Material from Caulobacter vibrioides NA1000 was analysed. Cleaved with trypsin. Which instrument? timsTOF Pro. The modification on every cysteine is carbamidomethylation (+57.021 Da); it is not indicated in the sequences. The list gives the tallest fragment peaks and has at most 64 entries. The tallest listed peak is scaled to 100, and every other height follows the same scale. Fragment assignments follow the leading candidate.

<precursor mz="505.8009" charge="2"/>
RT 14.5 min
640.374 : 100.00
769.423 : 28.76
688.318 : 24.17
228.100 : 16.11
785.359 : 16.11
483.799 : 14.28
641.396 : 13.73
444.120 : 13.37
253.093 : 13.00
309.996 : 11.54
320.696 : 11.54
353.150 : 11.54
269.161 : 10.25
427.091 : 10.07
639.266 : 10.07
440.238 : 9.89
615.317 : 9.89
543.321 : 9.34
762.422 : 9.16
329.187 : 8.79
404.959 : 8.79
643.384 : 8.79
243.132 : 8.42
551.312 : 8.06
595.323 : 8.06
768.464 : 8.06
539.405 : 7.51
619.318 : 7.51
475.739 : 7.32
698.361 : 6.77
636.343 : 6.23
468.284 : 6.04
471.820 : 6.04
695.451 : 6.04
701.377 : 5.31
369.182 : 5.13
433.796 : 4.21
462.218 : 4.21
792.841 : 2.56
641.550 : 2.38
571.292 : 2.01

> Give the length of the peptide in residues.
Number of residues: 9.

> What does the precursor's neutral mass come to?
1009.587 Da, obtained as 2 × (m/z − 1.00728).

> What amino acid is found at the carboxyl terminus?
Arginine, symbol R.

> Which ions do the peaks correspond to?
243.132: b2 | 320.696: y6++ | 329.187: y3 | 468.284: b4 | 543.321: y5 | 640.374: y6 | 762.422: b7-NH3 | 768.464: y7

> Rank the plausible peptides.
LEKPITPGR
Conf.: highly likely
Alternative assignments: nothing close